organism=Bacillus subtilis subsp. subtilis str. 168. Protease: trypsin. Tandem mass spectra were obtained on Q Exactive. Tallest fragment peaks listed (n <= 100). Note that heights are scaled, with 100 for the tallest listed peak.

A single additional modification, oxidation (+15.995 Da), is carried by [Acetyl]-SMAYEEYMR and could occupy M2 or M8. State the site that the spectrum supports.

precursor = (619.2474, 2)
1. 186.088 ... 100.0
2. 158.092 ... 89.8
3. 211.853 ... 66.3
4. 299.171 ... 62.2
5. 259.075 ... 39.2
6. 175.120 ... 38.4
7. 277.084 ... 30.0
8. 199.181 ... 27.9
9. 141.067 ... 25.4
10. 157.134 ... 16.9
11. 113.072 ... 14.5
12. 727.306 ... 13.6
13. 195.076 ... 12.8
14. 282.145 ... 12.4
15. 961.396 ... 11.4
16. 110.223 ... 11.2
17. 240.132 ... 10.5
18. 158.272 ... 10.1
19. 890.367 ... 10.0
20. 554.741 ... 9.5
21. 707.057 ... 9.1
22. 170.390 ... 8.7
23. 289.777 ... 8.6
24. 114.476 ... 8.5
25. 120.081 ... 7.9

A fit to b2 at 277.084, y5 at 727.306 and y7 at 961.396 is obtained with M2 and not with M8. The modification sits at M2, so the peptide is [Acetyl]-SM[Oxidation]AYEEYMR.

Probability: 0.99
Fragment assignments: 175.120 = y1, 727.306 = y5, 890.367 = y6, 961.396 = y7, 277.084 = b2, 158.092 = y1-NH3, 259.075 = b2-H2O